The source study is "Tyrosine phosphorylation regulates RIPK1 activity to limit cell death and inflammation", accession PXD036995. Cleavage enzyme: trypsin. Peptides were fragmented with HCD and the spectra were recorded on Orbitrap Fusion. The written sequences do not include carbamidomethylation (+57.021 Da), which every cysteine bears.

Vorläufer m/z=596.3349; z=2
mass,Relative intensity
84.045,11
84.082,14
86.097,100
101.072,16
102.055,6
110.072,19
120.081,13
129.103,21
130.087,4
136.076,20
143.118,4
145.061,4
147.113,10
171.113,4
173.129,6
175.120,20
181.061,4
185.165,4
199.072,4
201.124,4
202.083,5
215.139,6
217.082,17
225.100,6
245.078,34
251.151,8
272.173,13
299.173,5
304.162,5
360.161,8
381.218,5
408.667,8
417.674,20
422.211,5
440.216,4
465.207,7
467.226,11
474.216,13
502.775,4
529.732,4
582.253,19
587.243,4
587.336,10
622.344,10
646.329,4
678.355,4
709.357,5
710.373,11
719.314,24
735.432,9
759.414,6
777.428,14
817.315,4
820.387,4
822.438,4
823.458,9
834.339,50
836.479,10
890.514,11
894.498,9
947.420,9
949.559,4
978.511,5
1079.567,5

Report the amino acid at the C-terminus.
Residue: lysine (K).

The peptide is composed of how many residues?
11 residues in total.

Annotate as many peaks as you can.
- y1 +K, 147.113
- y6, 622.344
- y7 +L, 735.432
- y8 +T, 836.479
- y9 +L, 949.559
- y1-H2O, 129.103
- y1-NH3, 130.087
- b2-H2O, 225.100
- b4-NH3, 440.216
- a1, 101.072
- parent-H2O++, 587.336
- immonium Q-NH3, 84.045
- immonium K-NH3, 84.082
- immonium L/I, 86.097

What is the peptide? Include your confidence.
QNLTLSLSSTK
Probability: 99%
Next best: none close